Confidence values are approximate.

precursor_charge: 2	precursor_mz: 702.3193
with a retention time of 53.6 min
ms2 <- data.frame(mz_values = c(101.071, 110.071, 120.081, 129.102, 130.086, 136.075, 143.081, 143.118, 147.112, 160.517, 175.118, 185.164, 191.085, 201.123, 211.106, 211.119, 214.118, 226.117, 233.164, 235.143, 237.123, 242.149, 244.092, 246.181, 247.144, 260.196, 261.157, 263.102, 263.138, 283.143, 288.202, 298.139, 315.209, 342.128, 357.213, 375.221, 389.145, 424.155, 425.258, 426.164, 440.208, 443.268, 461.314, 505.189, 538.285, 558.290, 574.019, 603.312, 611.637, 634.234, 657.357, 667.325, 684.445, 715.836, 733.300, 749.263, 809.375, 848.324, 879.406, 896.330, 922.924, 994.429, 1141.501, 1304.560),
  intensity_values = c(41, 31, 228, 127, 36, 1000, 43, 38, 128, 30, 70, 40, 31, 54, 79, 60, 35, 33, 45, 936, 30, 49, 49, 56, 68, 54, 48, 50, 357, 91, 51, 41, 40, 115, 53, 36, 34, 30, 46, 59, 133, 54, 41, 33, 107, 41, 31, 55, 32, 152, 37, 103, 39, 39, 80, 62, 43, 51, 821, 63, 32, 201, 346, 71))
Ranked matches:
1. VYFDPDEYEVK - 99%
Formula: C66H90N12O22
Error: -3.7 ppm
Matched intensity: 74%
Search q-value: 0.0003
Neutral mass: 1402.624 Da
Residues whose order the peaks leave open: P5-D6
Assigned peaks: 120.081 -> imm F, 129.102 -> y1-H2O, 130.086 -> y1-NH3, 136.075 -> imm Y, 147.112 -> y1, 235.143 -> a2, 246.181 -> y2, 263.102 -> FD internal, 263.138 -> b2, 342.128 -> PDE internal, 357.213 -> y3-H2O, 375.221 -> y3, 426.164 -> YFD internal, 440.208 -> y7^2, 505.189 -> PDEY internal, 538.285 -> y4, 634.234 -> PDEYE internal, 667.325 -> y5, 733.300 -> PDEYEV internal, 879.406 -> y7, 994.429 -> y8, 1141.501 -> y9, 1304.560 -> y10

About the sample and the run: The sample is from Actinia fragacea. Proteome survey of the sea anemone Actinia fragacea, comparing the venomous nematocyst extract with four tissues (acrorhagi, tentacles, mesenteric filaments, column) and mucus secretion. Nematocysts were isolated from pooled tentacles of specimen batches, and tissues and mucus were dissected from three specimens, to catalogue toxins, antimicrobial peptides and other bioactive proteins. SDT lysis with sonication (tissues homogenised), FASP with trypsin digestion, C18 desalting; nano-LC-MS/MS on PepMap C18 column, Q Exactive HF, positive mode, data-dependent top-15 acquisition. Sample details: material: nematocysts; extract: SDT buffer protein extract, trypsin digest. The peptides result from digestion with trypsin. Mass spectrometer: Q Exactive HF.